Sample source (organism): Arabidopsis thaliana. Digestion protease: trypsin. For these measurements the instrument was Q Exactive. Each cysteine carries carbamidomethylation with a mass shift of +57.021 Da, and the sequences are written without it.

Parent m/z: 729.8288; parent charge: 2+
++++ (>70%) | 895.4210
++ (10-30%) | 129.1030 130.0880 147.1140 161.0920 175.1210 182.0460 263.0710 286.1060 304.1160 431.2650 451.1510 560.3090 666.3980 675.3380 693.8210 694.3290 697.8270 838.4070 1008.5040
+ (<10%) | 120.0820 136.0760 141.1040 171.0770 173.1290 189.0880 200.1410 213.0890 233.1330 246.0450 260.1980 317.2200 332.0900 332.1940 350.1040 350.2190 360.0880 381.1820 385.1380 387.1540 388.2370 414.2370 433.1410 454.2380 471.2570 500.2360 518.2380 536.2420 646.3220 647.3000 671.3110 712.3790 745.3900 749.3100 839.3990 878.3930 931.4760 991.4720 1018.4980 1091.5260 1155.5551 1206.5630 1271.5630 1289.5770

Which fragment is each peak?
147.1140 [y(1)], 260.1980 [y(2)], 317.2200 [y(3)], 431.2650 [y(4)], 560.3090 [y(5)], 675.3380 [y(6)], 838.4070 [y(7)], 895.4210 [y(8)], 1008.5040 [y(9)], 1155.5551 [y(10)], 189.0880 [b(2)], 304.1160 [b(3)], 451.1510 [b(4)], 129.1030 [y(1)-H2O], 130.0880 [y(1)-NH3], 414.2370 [y(4)-NH3], 878.3930 [y(8)-NH3], 991.4720 [y(9)-NH3], 171.0770 [b(2)-H2O], 286.1060 [b(3)-H2O], 387.1540 [b(4)-CH4SO], 433.1410 [b(4)-H2O], 500.2360 [b(5)-CH4SO], 161.0920 [a(2)], 697.8270 [p-CH4SO²⁺], 263.0710 [DM[+15.9949] internal], 350.1040 [SDM[+15.9949] internal], 136.0760 [immonium Y]

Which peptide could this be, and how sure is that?
TSDM[+15.9949]IGYDENGLK
Estimated probability: 0.99

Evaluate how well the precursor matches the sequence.
Using the theoretical m/z of 729.8245, one obtains an error of +5.9 ppm.